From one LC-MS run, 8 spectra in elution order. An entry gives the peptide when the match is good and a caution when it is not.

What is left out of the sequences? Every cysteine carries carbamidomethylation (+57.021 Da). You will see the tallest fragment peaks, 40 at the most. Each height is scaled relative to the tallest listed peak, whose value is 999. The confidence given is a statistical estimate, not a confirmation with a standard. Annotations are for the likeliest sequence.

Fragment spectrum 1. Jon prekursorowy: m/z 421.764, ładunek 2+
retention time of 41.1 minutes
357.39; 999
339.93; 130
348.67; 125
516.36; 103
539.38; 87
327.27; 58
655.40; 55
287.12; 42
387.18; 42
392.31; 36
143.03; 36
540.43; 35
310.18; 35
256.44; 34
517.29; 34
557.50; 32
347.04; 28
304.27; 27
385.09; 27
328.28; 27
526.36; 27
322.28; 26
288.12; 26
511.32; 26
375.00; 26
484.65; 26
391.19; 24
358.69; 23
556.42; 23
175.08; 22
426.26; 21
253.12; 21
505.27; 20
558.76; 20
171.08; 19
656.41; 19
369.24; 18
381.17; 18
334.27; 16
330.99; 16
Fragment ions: [(143.03, "a2"), (287.12, "y2-NH3"), (304.27, "y2"), (310.18, "b3-NH3"), (327.27, "b3"), (348.67, "b6^2"), (426.26, "b4"), (516.36, "y4"), (517.29, "y4+i"), (539.38, "b5"), (540.43, "b5+i"), (655.40, "y5-NH3"), (656.41, "y5-NH3+i")]
Leading candidate: GLRVIRE
Chance of being right: 0.90
Molecular formula: C36H67N13O10; Bond coverage: 4 of 6; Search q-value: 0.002; Residues the ladder does not order: G1-R3

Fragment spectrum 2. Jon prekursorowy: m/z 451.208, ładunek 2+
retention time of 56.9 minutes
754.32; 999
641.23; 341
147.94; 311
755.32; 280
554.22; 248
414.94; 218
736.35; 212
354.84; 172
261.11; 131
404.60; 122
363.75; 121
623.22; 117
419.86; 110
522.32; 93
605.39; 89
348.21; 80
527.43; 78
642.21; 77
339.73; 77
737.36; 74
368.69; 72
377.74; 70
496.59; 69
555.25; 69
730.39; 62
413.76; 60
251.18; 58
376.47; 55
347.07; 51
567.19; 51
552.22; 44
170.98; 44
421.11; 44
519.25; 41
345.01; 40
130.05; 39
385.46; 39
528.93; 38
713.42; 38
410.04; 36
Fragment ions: [(130.05, "y1-H2O"), (147.94, "y1"), (251.18, "b2"), (261.11, "y2"), (554.22, "b5"), (555.25, "b5+i"), (623.22, "b6-H2O"), (641.23, "b6"), (642.21, "b6+i"), (736.35, "b7-H2O"), (737.36, "b7-H2O+i"), (754.32, "b7"), (755.32, "b7+i")]
Leading candidate: IHDGMSLE
Chance of being right: 0.90
Molecular formula: C37H60N10O14S; Bond coverage: 4 of 7; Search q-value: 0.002; Residues the ladder does not order: I1-H2, D3-M5

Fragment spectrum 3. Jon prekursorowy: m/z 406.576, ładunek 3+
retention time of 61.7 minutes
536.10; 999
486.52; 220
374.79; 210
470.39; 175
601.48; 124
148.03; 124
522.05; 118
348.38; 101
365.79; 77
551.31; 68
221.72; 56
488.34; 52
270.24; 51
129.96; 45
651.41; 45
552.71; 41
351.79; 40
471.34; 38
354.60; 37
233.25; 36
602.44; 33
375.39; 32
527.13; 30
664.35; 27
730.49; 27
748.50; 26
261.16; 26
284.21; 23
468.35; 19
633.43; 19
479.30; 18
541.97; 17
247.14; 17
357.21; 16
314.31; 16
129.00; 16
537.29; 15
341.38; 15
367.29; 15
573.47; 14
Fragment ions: [(148.03, "y1"), (284.21, "b5^2"), (374.79, "y6^2"), (470.39, "b4"), (486.52, "b8^2"), (488.34, "y4"), (536.10, "b9^2"), (651.41, "y5"), (730.49, "b6"), (748.50, "y6")]
Leading candidate: IKEVPYKIVE
Chance of being right: 0.90
Molecular formula: C58H96N12O16; Bond coverage: 5 of 9; Residues the ladder does not order: I1-V4, K7-I8

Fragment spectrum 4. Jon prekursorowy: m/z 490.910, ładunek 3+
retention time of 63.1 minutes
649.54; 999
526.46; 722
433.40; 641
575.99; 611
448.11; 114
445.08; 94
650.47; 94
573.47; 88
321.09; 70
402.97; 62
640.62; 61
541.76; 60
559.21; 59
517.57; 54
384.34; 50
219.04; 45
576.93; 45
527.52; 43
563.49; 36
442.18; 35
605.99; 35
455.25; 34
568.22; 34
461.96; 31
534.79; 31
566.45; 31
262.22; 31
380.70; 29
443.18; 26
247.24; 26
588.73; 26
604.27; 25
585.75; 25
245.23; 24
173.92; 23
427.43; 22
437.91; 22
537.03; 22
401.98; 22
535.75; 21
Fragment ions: [(173.92, "b1"), (321.09, "b2"), (380.70, "y6^2"), (433.40, "y10^3"), (445.08, "y7^2"), (526.46, "y8^2"), (575.99, "y9^2"), (604.27, "y5"), (649.54, "y10^2")]
Leading candidate: (+42.01)-MFVYKRDGRQE
Chance of being right: 0.95
Molecular formula: C64H99N19O19S; Bond coverage: 6 of 10; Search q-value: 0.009; Residues the ladder does not order: D7-E11

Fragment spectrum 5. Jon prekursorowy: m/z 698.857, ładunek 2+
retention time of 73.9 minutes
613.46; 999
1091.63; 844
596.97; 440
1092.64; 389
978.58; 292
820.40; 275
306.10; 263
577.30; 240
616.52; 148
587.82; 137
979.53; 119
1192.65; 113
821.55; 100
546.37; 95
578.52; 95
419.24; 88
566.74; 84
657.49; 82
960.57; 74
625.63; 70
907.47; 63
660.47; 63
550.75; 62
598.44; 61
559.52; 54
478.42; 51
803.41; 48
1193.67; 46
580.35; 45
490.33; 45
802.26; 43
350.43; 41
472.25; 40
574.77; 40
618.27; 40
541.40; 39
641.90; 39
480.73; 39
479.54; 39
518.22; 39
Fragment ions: none
Leading candidate: unassigned

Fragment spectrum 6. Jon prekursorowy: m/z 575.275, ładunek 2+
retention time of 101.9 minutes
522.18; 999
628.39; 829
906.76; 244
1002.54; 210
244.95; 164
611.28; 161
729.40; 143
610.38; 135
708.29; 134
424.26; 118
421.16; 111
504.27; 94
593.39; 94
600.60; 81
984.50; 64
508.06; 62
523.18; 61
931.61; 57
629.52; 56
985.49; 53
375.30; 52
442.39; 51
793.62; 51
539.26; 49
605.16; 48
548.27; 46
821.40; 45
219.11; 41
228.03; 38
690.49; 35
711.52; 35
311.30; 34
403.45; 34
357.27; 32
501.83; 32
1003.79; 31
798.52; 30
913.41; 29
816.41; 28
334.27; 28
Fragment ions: none
Leading candidate: not identified

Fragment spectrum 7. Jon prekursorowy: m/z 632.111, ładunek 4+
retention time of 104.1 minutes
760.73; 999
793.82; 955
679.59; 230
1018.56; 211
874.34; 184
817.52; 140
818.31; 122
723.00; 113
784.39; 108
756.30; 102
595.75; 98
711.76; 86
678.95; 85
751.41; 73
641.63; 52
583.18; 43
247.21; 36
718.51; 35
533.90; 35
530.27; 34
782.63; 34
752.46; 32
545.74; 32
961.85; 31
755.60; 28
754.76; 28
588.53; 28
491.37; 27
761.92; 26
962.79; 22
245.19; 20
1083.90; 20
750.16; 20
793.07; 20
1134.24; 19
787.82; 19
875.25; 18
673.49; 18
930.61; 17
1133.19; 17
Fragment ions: [(247.21, "y2"), (491.37, "y4"), (711.76, "b20^3"), (760.73, "b21^3"), (793.82, "b22^3"), (817.52, "b8"), (1018.56, "b19^2")]
Leading candidate: KGMLVGCALKPKTPVEVILPFVE
Chance of being right: 0.80

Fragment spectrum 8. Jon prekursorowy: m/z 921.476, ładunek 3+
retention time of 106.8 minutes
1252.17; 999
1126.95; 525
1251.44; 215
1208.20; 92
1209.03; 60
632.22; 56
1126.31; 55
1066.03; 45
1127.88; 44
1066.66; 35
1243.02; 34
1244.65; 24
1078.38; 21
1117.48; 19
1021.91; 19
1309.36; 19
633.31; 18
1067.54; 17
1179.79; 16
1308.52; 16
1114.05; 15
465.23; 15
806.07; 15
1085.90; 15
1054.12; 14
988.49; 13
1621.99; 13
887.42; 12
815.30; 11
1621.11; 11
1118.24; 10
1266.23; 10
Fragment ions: none
Leading candidate: no peptide assigned

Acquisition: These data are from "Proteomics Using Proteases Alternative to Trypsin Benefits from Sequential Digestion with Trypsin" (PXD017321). Sampled organism(s): Schizosaccharomyces pombe OY26. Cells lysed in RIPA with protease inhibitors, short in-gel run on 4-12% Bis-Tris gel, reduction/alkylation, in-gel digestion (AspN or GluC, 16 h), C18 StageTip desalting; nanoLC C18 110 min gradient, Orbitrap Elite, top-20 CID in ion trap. The sample: strain: oy26; material: whole cell lysate; extract: in-gel digest with GluC. Proteolysis: Glu-C. Fragmentation by CID; spectra measured on LTQ Orbitrap Elite. Fragment masses are of low resolution, good to about 0.5 m/z.